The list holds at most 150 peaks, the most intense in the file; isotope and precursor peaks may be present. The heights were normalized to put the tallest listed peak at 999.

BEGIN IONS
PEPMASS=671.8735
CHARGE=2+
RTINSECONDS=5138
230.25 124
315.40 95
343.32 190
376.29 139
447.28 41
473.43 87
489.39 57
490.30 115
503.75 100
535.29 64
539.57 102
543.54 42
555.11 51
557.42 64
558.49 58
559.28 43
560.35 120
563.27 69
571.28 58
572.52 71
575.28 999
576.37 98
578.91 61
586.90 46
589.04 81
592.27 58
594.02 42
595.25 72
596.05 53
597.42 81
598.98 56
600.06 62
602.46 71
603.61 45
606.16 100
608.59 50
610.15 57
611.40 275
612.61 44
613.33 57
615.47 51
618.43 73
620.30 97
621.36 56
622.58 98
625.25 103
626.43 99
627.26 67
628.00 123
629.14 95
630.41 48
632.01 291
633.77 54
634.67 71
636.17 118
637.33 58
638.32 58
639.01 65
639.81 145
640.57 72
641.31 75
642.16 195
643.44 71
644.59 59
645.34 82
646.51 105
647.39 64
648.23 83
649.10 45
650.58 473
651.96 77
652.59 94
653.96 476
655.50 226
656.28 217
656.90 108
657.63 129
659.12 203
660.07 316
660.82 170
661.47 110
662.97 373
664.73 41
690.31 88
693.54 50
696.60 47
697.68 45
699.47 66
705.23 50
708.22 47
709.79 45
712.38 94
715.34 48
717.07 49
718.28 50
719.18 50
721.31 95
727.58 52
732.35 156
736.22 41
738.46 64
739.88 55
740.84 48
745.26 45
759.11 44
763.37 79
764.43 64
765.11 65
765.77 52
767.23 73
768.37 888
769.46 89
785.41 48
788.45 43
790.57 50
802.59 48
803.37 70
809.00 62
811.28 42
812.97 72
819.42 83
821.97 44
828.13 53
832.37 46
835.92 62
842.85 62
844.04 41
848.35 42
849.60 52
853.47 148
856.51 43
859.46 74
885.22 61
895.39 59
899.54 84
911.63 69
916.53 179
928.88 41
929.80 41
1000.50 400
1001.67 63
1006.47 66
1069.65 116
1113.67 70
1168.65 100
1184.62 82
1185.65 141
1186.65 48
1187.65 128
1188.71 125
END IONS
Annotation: 343.32 -> b_1, 490.30 -> b_2, 575.28 -> y_4, 576.37 -> y_4 M+1, 662.97 -> precursor-H2O^2, 690.31 -> y_5, 768.37 -> b_4, 769.46 -> b_4 M+1, 853.47 -> y_6, 899.54 -> b_5, 1000.50 -> y_7, 1001.67 -> y_7 M+1, 1069.65 -> b_6, 1168.65 -> b_7
Proposed peptide: (tmt)-IFYDMK(ac)VR
Confidence in the match: very strong, 99%
Other possibilities: none
Modified residues: a TMT 6/10/11-plex tag on the N-terminus and acetylation on K6
Chemical formula: C60[13C]4H100N13[15N]O15S
Monoisotopic mass: 1341.7318 Da
Share of listed intensity explained: 24%
From protein: Destrin (DSTN, P60981)
Location: 14-21
Protein's organism: Homo sapiens
Measured neutral mass: 1341.732 Da

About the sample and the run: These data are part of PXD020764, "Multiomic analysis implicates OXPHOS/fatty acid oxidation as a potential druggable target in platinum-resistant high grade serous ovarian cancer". This one is from Homo sapiens. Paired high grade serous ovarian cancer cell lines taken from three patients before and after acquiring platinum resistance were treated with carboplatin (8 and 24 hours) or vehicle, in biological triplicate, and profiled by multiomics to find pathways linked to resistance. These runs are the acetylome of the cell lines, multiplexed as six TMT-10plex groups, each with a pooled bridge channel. Sample details: material: cells; health: high grade serous ovarian cancer; extract: acetyl-lysine peptide enrichment (acetylome); multiplexed conditions: cell line pairs (platinum-sensitive and resistant), carboplatin 8 h, 24 h or vehicle, plus bridge channel. Digestion of the proteins employed trypsin. Instrument: Orbitrap Fusion; fragmentation: CID. Low-resolution MS/MS; allow 0.5 m/z on fragment masses.